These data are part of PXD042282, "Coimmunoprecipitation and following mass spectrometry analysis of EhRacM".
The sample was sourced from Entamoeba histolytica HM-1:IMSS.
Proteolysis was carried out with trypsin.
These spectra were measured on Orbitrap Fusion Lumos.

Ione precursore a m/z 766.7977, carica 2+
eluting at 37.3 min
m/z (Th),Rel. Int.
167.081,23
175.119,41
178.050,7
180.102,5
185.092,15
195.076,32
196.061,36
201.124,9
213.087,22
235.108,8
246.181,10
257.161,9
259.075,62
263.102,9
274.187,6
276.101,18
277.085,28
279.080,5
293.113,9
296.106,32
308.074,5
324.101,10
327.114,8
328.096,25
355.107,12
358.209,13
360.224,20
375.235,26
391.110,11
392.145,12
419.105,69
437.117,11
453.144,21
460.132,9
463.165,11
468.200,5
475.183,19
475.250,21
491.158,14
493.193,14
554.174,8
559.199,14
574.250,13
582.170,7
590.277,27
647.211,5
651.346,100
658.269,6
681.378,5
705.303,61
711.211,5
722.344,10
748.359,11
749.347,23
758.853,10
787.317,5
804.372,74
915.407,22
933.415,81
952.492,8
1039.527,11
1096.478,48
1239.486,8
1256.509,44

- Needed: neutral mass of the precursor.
  1531.581 Da, from (m/z − 1.00728) × 2.

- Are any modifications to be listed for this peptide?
  Yep: oxidation on M2 and carbamidomethylation on C3.

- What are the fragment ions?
  933.415 y8+, 804.372 y7+, 419.105 b3-H2O+, 259.075 b2-H2O+, 705.303 y6+, 1096.478 y9+, 1256.509 y10+, 296.106 int. C(+57.02)Y-CO, 277.085 b2+, 590.277 y5+, 213.087 b2-CH4SO+, 915.407 y8-H2O+, 475.250 y4+, 453.144 int. C(+57.02)YE, 360.224 y3+, 437.117 b3+, 246.181 y2+, 324.101 int. C(+57.02)Y, 460.132 int. DDDN, 293.113 int. YE, 1239.486 y10-NH3+, 582.170 b4-H2O+, 711.211 b5-H2O+, 308.074 int. M(+15.99)C(+57.02)

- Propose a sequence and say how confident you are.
  - EM(+15.99)C(+57.02)YEVDDDNVK, almost certain